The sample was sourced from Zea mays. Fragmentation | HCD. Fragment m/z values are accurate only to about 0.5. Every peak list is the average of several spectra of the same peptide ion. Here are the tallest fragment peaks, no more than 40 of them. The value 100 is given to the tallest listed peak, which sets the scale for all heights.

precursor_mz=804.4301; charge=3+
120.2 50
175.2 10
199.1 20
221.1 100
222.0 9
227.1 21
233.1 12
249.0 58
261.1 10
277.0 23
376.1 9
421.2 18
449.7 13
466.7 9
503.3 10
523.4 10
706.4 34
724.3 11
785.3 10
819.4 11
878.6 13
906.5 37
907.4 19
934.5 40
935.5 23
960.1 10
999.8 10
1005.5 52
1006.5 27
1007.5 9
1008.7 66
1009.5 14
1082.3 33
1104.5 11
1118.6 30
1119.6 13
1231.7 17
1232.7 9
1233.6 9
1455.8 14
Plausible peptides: {"TFFPYTQASHLLVSLGIDVFR": "near certain"}
Mods: none
Chemical formula: C115H171N27O30
Matched intensity: 70%
Cleavages seen: 13 of 20
Order not fixed by the main ion series: T1-F2, T6-A8, S9-H10, G16-D18, V19-F20
Peak assignments: 120.2 is Imm-F, 175.2 is y1, 221.1 is a2, 249.0 is b2, 421.2 is y3, 503.3 is y9++, 706.4 is y6, 819.4 is y7, 878.6 is y16++, 906.5 is y8, 907.4 is y8 iso1, 960.1 is y17++, 1005.5 is y9, 1006.5 is y9 iso1, 1008.7 is y18++, 1082.3 is y19++, 1118.6 is y10, 1119.6 is y10 iso1, 1231.7 is y11, 1232.7 is y11 iso1, 1455.8 is y13